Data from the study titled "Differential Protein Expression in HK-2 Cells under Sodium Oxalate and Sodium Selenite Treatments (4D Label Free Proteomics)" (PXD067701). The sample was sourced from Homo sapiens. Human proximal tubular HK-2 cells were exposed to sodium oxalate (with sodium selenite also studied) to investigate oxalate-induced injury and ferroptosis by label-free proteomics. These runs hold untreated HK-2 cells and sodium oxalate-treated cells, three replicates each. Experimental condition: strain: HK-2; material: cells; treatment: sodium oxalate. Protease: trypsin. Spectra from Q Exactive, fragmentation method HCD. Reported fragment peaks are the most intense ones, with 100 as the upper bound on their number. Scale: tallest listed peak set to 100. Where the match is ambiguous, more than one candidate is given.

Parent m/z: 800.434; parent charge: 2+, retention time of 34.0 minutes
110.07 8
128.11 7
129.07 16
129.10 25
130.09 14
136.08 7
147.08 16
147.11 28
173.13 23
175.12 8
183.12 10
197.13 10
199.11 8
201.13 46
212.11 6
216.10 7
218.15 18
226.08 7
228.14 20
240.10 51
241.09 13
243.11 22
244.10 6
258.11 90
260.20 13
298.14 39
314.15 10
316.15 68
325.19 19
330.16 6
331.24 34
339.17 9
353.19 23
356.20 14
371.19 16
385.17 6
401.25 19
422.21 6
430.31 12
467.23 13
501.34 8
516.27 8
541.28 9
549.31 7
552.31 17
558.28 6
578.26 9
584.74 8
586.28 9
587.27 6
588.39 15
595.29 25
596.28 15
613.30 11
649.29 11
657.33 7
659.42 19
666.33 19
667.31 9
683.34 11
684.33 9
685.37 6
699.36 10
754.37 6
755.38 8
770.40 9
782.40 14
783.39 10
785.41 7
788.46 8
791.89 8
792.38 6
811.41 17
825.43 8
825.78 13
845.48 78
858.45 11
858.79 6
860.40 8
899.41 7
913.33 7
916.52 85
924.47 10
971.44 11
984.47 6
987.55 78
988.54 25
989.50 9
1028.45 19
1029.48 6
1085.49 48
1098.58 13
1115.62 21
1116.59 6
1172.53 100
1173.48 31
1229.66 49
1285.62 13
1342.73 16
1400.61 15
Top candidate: EQINQAAGEASAVLAK
Chance of being right: 99%
Modified residues: none | Chemical formula: C67H114N20O25 | Matched intensity: 50% | Backbone bonds with an ion: 13 of 15 | Neutral mass: 1598.853 Da | Cleavage: one end was not made by the enzyme | Order not shown by the fragments: E1-Q2, A10-S11
Peak identities: 129.07 int AG, 129.10 y1-H2O, 130.09 y1-NH3, 147.11 y1, 201.13 y2-NH3, 218.15 y2, 228.14 int IN, 240.10 b2-H2O, 241.09 b2-NH3, 258.11 b2, 314.15 int NQA, 331.24 y3, 353.19 b3-H2O, 356.20 int QIN, 371.19 b3, 430.31 y4, 467.23 b4-H2O, 501.34 y5, 549.31 y12-H2O^2+, 595.29 b5-H2O, 596.28 b5-NH3, 613.30 b5, 659.42 y7, 666.33 b6-H2O, 667.31 b6-NH3, 684.33 b6, 755.38 b7, 788.46 y8, 845.48 y9, 916.52 y10, 987.55 y11, 1098.58 y12-NH3, 1115.62 y12, 1229.66 y13, 1342.73 y14